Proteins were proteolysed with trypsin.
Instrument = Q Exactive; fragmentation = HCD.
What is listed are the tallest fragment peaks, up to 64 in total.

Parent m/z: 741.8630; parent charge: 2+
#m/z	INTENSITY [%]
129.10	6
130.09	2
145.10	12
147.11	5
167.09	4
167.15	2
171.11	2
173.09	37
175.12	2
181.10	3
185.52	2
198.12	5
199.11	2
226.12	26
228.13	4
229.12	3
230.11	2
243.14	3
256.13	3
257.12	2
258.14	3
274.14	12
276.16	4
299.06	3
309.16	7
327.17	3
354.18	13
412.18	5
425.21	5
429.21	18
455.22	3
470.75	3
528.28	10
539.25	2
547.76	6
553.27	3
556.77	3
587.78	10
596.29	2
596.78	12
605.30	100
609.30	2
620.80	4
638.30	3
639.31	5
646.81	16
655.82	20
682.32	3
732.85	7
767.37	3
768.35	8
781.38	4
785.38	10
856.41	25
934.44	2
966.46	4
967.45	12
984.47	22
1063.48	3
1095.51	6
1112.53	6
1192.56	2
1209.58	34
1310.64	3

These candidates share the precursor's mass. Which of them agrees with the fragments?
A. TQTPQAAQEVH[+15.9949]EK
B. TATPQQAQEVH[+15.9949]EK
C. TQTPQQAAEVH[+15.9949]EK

Candidate B: TATPQQAQEVH[+15.9949]EK. Matches (b and y ions) = 7 for A, 15 for B and 5 for C.

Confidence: 0.90
Ions assigned: 129.10 y1-H2O; 130.09 y1-NH3; 145.10 a2; 147.11 y1; 171.11 internal-TP-CO; 173.09 b2; 181.10 internal-TP-H2O; 198.12 internal-PQ-CO; 199.11 internal-TP; 226.12 internal-PQ; 229.12 internal-EV; 256.13 b3-H2O; 257.12 internal-QQ; 258.14 y2-H2O; 274.14 b3; 276.16 y2; 309.16 internal-TPQ-H2O; 327.17 internal-TPQ; 354.18 internal-PQQ; 412.18 y3-NH3; 425.21 internal-PQQA; 429.21 y3; 455.22 internal-TPQQ; 528.28 y4; 547.76 y9-H2O++; 553.27 internal-PQQAQ; 556.77 y9++; 596.29 y10-H2O++; 596.78 y10-NH3++; 605.30 y10++; 609.30 b6-H2O; 639.31 y5-H2O; 646.81 y11-H2O++; 655.82 y11++; 682.32 internal-PQQAQE; 732.85 p-H2O++; 767.37 y6-H2O; 768.35 y6-NH3; 785.38 y6; 856.41 y7; 966.46 y8-H2O; 967.45 y8-NH3; 984.47 y8; 1095.51 y9-NH3; 1112.53 y9; 1192.56 y10-NH3; 1209.58 y10; 1310.64 y11